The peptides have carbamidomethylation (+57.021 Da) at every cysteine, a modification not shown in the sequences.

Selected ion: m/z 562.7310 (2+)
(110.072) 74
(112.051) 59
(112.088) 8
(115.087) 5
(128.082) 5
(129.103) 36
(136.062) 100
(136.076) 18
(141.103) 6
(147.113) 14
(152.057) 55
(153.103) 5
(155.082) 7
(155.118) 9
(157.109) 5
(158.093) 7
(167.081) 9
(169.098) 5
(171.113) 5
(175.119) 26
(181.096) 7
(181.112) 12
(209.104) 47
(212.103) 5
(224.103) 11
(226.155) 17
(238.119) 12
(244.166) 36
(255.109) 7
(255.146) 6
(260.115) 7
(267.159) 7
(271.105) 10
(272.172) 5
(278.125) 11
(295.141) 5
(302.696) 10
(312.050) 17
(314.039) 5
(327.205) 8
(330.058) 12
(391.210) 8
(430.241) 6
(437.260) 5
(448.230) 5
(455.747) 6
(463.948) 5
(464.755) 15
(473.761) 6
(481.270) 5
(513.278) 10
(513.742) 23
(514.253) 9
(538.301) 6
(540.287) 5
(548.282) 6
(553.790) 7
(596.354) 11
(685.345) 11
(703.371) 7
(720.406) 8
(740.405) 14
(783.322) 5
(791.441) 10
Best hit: HAS[+79.9663]LGPGT[+79.9663]PK (high, 99%)
Mods: phosphorylation on S3 and phosphorylation on T8
Elemental formula: C42H71N13O19P2
Calculated monoisotopic mass: 1123.4464 Da
Backbone bonds with an ion: 3 of 9
Species: Neurospora crassa
Neutral mass: 1123.447 Da
Peak labels: imm(H) at 110.072; y1-H2O+ at 129.103; y1+ at 147.113; a2+ at 181.112; b2+ at 209.104; int(GPG) at 212.103; y2-H2O+ at 226.155; y2+ at 244.166; b3-H3PO4+ at 278.125; y3-H3PO4+ at 327.205; b4-H3PO4+ at 391.210; b5-H3PO4+ at 448.230; y5-H3PO4+ at 481.270; p-H3PO4++ at 513.742; y6-H3PO4+ at 538.301; b8-H3PO4+ at 783.322

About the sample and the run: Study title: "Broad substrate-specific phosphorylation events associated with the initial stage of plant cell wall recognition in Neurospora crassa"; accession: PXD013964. Organism: Neurospora crassa. Proteolysis was carried out with trypsin. The experiment used Q Exactive as its mass spectrometer.